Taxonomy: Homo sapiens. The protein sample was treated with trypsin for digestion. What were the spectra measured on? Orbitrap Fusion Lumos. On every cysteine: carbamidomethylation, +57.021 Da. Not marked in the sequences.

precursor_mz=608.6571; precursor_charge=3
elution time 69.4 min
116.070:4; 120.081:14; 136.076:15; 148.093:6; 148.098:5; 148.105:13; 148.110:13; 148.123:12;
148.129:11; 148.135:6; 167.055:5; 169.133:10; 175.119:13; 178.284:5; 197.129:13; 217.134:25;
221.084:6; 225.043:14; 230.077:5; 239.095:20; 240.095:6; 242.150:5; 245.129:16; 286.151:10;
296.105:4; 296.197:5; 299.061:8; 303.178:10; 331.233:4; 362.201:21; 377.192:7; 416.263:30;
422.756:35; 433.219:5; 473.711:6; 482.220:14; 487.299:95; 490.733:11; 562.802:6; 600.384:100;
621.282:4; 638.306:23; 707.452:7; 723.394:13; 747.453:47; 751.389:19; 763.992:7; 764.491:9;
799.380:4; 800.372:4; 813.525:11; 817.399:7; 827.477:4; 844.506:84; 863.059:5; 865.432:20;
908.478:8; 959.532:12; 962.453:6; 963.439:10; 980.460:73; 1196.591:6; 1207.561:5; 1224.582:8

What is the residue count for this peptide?
15 amino acid residues.

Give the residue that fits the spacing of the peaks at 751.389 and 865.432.
The match is asparagine (N): gap 114.043, residue mass 114.043.

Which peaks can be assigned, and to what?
{"y1 +R": 175.119, "y2 +Q": 303.178, "y3 +L": 416.263, "y4 +A": 487.299, "y5 +L": 600.384, "y6 +F": 747.453, "y7 +P": 844.506, "y7^2+": 422.756, "y8 +D": 959.532, "b3 +YGR": 377.192, "b5 +FN": 638.306, "b6 +L": 751.389, "b7 +N": 865.432, "b7^2+": 433.219, "b8 +D": 980.460, "b8^2+": 490.733, "b10 +PF": 1224.582, "y2-NH3": 286.151, "y7-NH3": 827.477, "b5-NH3": 621.282, "b8-H2O": 962.453, "b8-NH3": 963.439, "b8-NH3^2+": 482.220, "b10-NH3": 1207.561, "a6": 723.394, "a10": 1196.591, "int(PF-CO)": 217.134, "int(ND)": 230.077, "int(LQ)": 242.150, "int(PF)": 245.129, "imm F": 120.081, "imm Y": 136.076}

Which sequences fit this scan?
YGRFNLNDPFLALQR
Match probability: 0.99
Could also be: none found